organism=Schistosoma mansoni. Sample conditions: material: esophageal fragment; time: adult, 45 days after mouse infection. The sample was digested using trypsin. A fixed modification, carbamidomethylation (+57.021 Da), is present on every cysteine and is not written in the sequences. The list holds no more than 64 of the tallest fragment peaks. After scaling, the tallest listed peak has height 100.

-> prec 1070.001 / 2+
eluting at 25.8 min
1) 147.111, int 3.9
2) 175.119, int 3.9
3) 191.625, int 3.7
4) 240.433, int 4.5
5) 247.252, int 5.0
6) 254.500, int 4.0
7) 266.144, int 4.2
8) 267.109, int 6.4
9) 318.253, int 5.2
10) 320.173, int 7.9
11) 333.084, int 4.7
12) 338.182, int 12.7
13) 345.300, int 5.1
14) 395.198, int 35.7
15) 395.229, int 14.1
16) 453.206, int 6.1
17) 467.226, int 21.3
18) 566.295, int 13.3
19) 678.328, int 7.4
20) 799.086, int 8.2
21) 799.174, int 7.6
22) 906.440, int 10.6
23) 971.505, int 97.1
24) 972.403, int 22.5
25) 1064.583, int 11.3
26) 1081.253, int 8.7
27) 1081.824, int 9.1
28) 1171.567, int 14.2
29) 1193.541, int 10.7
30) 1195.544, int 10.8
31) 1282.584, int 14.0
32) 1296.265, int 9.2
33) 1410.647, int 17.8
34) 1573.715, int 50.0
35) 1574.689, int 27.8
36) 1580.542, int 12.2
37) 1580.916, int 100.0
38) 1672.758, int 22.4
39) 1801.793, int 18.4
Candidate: ISHEVYQSNEQVTTSSSSR [0.90]
Modifications: none | Intensity explained: 30% | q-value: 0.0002 | Protein: Dolichyl-diphosphooligosaccharide--protein glycosyltransferase subunit KCP2 (G4VG84) | Location: 111-129 | Measured neutral mass: 2137.987 Da
Fragment annotation: 1573.715 (y14), 1672.758 (y15), 467.226 (b4), 1801.793 (y16), 1410.647 (y13), 1282.584 (y12), 566.295 (b5), 338.182 (b3), 1195.544 (y11), 320.173 (b3-H2O), 453.206 (int. SHEV), 175.119 (y1)